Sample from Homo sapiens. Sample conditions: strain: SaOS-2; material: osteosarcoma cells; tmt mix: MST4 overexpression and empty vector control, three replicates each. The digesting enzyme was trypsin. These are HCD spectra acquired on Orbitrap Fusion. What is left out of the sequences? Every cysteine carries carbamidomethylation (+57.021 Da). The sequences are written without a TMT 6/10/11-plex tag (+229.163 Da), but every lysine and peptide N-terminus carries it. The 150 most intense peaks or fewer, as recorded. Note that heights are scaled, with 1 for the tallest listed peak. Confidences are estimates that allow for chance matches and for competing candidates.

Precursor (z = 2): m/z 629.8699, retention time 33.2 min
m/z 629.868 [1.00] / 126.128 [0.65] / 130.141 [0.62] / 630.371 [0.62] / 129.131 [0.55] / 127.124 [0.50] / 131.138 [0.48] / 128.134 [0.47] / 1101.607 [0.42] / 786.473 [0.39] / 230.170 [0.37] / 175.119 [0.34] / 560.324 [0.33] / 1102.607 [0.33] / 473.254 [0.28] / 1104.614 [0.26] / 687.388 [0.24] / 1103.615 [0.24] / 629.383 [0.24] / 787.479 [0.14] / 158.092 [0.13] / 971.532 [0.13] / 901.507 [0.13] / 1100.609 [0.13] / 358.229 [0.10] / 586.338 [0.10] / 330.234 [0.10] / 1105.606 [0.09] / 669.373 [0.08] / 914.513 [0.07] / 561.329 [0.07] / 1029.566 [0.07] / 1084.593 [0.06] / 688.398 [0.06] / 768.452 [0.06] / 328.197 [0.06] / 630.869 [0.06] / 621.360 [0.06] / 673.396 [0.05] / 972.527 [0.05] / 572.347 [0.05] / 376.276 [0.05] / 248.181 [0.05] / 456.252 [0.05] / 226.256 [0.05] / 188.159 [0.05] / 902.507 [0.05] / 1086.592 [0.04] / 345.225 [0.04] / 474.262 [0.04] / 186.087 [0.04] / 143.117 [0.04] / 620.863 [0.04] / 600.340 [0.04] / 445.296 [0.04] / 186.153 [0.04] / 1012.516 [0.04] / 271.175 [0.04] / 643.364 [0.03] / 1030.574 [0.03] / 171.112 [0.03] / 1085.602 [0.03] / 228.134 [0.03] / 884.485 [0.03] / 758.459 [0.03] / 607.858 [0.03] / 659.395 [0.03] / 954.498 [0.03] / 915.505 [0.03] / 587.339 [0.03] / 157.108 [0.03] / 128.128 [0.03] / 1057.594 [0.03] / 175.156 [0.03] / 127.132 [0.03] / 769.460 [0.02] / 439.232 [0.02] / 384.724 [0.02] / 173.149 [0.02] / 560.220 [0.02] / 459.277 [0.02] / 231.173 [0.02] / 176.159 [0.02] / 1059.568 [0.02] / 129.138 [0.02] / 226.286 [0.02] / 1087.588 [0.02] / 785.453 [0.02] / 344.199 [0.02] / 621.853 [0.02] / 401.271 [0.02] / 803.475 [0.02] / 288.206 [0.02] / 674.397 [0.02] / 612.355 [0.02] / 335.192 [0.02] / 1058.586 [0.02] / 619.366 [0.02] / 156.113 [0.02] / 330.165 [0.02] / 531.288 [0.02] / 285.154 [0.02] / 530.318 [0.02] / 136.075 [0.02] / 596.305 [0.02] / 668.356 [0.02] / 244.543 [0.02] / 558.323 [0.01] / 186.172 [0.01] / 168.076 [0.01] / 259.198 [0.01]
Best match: QDLTVQGIR
Confidence in the match: high, 99%
Modifications: only the fixed ones
Calculated mass: 1257.7244 Da
Cleavages seen: 7 of 8
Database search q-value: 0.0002
Source protein: Leukocyte receptor cluster member 8 (LENG8, Q96PV6)
Position in protein: 608-616
Species: Homo sapiens
Peak annotations: [(629.868, "precursor^2"), (126.128, "reporter ion"), (130.141, "reporter ion"), (630.371, "precursor^2 M+1"), (129.131, "reporter ion"), (127.124, "reporter ion"), (131.138, "reporter ion"), (128.134, "reporter ion"), (786.473, "y7"), (230.170, "intact tag"), (175.119, "y1"), (473.254, "b2"), (687.388, "b4"), (787.479, "y7 M+1"), (158.092, "y1-NH3"), (971.532, "b7"), (901.507, "y8"), (358.229, "b1"), (586.338, "b3"), (330.234, "a1"), (669.373, "b4-H2O"), (914.513, "b6"), (768.452, "b5-H2O"), (328.197, "y3-NH3"), (630.869, "precursor^2 M+2"), (621.360, "precursor-NH3^2"), (673.396, "y6"), (972.527, "b7 M+1"), (572.347, "y5"), (456.252, "y4-NH3"), (902.507, "y8 M+1"), (345.225, "y3"), (474.262, "b2 M+1"), (186.087, "internal-QG"), (143.117, "internal-GI-CO"), (620.863, "precursor-H2O^2"), (271.175, "y2-NH3"), (171.112, "internal-GI"), (228.134, "internal-VQ"), (884.485, "y8-NH3"), (659.395, "a4"), (954.498, "b7-NH3"), (587.339, "b3 M+1"), (157.108, "y1-H2O"), (128.128, "reporter ion"), (127.132, "reporter ion"), (769.460, "b5-H2O M+1"), (231.173, "intact tag M+1"), (129.138, "reporter ion"), (288.206, "y2"), (674.397, "y6 M+1"), (330.165, "internal-DLT"), (285.154, "internal-VQG")]